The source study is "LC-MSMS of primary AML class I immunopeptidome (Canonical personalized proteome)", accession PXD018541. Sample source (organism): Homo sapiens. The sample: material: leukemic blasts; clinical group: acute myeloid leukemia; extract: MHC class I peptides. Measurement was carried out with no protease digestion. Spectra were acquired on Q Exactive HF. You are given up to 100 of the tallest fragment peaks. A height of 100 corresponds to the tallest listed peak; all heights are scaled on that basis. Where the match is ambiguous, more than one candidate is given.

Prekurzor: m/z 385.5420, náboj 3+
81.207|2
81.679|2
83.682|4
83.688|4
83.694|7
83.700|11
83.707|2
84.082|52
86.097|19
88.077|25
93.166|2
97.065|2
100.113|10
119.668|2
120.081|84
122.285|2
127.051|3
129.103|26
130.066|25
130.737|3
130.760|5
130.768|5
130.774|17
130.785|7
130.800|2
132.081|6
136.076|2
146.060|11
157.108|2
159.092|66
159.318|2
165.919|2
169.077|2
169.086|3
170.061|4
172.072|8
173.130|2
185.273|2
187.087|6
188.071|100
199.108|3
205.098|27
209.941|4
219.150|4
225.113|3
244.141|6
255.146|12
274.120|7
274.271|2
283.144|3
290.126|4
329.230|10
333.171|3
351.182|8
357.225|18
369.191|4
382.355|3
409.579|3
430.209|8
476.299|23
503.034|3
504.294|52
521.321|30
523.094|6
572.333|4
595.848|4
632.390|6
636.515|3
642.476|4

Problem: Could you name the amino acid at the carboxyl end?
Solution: W, that is, tryptophan.

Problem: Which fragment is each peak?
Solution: immonium F = 120.081, immonium W = 159.092, immonium K-NH3 = 84.082, b4+ = 504.294, y1+ = 205.098, a4+ = 476.299, immonium L/I = 86.097, b3+ = 357.225, a3+ = 329.230, b2+ = 244.141, y1-H2O+ = 187.087, b5+ = 632.390

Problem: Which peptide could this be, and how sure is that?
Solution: RSLFKGNFW - confident, 99%

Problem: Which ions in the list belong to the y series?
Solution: y1.